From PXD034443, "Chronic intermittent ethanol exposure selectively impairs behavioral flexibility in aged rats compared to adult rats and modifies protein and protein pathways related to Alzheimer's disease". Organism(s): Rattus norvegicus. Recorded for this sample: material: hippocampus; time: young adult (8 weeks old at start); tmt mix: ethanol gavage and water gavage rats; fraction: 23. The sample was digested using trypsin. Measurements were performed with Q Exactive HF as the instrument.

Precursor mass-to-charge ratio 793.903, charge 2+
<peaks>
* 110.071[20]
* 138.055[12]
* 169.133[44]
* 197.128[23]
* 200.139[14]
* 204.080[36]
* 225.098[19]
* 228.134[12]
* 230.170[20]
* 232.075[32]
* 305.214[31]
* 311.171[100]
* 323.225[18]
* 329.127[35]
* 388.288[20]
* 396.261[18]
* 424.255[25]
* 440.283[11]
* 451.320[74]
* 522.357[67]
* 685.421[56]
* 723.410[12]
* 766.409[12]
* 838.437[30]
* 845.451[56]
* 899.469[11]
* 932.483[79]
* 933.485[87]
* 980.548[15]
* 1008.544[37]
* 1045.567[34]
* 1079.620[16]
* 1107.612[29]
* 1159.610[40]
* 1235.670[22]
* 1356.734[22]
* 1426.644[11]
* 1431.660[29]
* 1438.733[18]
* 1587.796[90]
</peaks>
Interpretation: C[Carbamidomethyl]APVNISC[Carbamidomethyl]YAK[TMTpro] (firm, 99%)
PTMs: carbamidomethylation on C1, carbamidomethylation on C8 and a TMTpro tag on K11; Molecular formula: C62[13C]7H112N16[15N]2O20S2; Protein: Choline transporter-like protein 1 (Slc44a1, Q8VII6); Species: Rattus norvegicus; Stretches of unproven order: C1-A2
Peak labels:
<peaks>
* 110.071[20] = ?
* 138.055[12] = ?
* 169.133[44] = ?
* 197.128[23] = ?
* 200.139[14] = ?
* 204.080[36] = a(2)
* 225.098[19] = ?
* 228.134[12] = ?
* 230.170[20] = ?
* 232.075[32] = b(2)
* 305.214[31] = whole tag
* 311.171[100] = internal PVN
* 323.225[18] = ?
* 329.127[35] = b(3)
* 388.288[20] = ?
* 396.261[18] = ?
* 424.255[25] = internal PVNI
* 440.283[11] = ?
* 451.320[74] = y(1)
* 522.357[67] = y(2)
* 685.421[56] = y(3)
* 723.410[12] = ?
* 766.409[12] = ?
* 838.437[30] = ?
* 845.451[56] = y(4)
* 899.469[11] = ?
* 932.483[79] = y(5)
* 933.485[87] = y(5) iso1
* 980.548[15] = ?
* 1008.544[37] = ?
* 1045.567[34] = y(6)
* 1079.620[16] = ?
* 1107.612[29] = ?
* 1159.610[40] = y(7)
* 1235.670[22] = ?
* 1356.734[22] = ?
* 1426.644[11] = ?
* 1431.660[29] = ?
* 1438.733[18] = ?
* 1587.796[90] = ?
</peaks>